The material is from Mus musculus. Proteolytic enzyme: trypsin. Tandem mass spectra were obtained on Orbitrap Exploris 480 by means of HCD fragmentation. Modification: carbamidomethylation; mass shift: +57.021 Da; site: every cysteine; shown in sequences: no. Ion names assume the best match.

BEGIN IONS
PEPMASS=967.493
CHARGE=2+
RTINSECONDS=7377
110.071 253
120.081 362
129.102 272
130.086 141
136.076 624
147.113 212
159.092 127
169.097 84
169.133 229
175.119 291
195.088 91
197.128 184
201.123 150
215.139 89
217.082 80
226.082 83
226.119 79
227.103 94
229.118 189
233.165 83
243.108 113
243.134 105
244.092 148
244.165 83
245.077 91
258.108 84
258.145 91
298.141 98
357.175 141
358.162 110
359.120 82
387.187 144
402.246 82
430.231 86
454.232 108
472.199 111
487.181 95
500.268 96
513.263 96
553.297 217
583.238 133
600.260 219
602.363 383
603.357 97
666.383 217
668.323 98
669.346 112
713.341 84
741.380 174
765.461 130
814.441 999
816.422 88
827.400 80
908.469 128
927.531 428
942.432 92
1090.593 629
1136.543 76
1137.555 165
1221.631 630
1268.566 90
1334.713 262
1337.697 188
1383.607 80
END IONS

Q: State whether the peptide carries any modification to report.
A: No modification to report.

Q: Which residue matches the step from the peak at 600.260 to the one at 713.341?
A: They sit 113.081 apart, and that matches leucine or isoleucine (L/I) (residue mass 113.084).

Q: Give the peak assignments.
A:
y8 814.441
y11 1221.631
y10 1090.593
immonium Y 136.076
y9 927.531
y6 602.363
y1 175.119
y12 1334.713
b5 600.260
b2 229.118
a2 201.123
internal EN 244.092
b5-NH3 583.238
internal NQ 243.108
b4 472.199
b3 358.162
internal DENQ 487.181
internal DE 245.077
internal SIG 258.145
b6 713.341
internal EN-H2O 226.082
y4 402.246
internal DEN 359.120
internal DE-CO 217.082

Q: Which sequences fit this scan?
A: IDENQLMYLPDSIGGLR (confidence 0.90)